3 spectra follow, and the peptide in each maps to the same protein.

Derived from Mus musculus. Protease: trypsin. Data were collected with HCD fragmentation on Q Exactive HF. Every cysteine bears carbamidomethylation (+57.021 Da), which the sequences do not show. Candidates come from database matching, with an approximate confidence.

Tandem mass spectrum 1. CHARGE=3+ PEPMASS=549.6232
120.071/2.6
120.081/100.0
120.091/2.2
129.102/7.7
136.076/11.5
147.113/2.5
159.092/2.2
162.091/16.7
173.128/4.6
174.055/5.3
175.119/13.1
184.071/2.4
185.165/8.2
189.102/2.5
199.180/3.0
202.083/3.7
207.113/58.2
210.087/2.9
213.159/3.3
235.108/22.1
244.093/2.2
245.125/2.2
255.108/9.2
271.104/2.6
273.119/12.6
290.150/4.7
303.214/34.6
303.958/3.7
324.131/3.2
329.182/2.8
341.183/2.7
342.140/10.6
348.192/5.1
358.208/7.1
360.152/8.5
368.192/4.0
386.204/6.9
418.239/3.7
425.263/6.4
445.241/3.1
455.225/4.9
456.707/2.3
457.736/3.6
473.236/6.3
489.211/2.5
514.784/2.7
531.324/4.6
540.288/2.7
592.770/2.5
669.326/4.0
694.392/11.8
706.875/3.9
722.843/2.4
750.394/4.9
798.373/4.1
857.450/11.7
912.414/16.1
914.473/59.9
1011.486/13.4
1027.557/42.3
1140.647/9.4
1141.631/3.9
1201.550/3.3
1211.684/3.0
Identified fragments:
- 120.08: immonium F
- 136.08: immonium Y
- 175.12: y(1)
- 184.07: int. SGG-H2O
- 202.08: int. SGG
- 207.11: a(2)
- 235.11: b(2)
- 273.12: int. GGSA
- 303.21: y(2)
- 329.18: int. GSAI
- 418.24: y(3)
- 457.74: y(7)²⁺
- 489.21: b(6)-H2O
- 531.32: y(4)
- 694.39: y(5)
- 706.88: y(13)²⁺
- 750.39: y(14)²⁺
- 857.45: y(6)
- 914.47: y(7)
- 1027.56: y(8)
- 1140.65: y(9)
- 1211.68: y(10)
Call: FSGGSAIIGYYLDKR (almost certain)

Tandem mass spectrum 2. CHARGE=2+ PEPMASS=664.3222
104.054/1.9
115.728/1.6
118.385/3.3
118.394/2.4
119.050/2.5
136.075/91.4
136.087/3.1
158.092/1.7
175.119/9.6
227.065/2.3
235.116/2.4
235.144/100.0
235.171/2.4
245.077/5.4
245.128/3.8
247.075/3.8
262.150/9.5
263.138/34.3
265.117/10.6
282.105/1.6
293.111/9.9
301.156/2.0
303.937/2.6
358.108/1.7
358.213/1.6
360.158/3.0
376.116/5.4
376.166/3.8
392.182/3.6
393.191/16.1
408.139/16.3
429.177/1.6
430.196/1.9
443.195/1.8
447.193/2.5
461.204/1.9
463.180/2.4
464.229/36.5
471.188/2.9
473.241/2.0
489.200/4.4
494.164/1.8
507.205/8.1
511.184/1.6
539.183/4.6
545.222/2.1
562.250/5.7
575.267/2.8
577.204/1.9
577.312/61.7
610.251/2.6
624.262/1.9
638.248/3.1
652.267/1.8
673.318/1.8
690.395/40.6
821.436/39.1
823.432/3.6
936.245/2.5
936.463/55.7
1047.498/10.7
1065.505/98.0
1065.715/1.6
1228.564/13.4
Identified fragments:
- 104.05: immonium M
- 136.08: immonium Y
- 158.09: y(1)-NH3
- 175.12: y(1)
- 227.07: int. ED-H2O
- 235.14: a(2)
- 245.08: int. ED
- 245.13: b(2)-H2O
- 247.08: int. DM
- 262.15: y(2)
- 263.14: b(2)
- 265.12: int. YE-CO
- 293.11: int. YE
- 358.11: int. EDM-H2O
- 358.21: int. MIL
- 360.16: int. DMI
- 376.12: int. EDM
- 376.17: y(3)-NH3
- 392.18: b(3)
- 393.19: y(3)
- 408.14: int. YED
- 464.23: y(4)
- 473.24: int. DMIL
- 489.20: b(4)-H2O
- 507.21: b(4)
- 539.18: int. YEDM
- 577.31: y(5)
- 610.25: a(5)
- 638.25: b(5)
- 690.40: y(6)
- 821.44: y(7)
- 936.46: y(8)
- 1047.50: y(9)-H2O
- 1065.51: y(9)
- 1228.56: y(10)
Call: VYEDMILAMSR (almost certain)

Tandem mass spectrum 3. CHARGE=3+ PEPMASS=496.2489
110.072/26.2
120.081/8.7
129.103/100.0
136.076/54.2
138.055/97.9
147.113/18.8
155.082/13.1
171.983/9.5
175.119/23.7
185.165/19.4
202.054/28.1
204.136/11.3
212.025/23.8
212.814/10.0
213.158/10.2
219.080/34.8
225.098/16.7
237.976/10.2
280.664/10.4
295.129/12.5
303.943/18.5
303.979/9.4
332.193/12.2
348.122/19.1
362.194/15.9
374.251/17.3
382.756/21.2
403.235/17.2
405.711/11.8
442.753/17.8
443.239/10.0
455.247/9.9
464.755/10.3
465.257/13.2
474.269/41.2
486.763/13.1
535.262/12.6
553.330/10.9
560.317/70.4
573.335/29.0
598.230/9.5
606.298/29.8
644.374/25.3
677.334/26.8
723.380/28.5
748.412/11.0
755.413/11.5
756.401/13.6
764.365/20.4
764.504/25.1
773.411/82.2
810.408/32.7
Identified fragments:
- 136.08: immonium Y
- 175.12: y(1)
- 280.66: y(5)²⁺
- 362.19: y(6)²⁺
- 374.25: y(3)
- 405.71: y(7)²⁺
- 443.24: int. RSQA
- 535.26: b(4)
- 560.32: y(5)
- 606.30: b(5)
- 677.33: b(6)
- 723.38: y(6)
- 764.37: b(7)
- 810.41: y(7)
Call: YRSQAASYGEAKR (almost certain)

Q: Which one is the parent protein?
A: Myomesin 2 (Myom2, Q14BI5).

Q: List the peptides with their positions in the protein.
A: YRSQAASYGEAKR (89-101), FSGGSAIIGYYLDKR (736-750), VYEDMILAMSR (1219-1229).

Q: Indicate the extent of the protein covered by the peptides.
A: 39 of 1463 residues, which is 3%.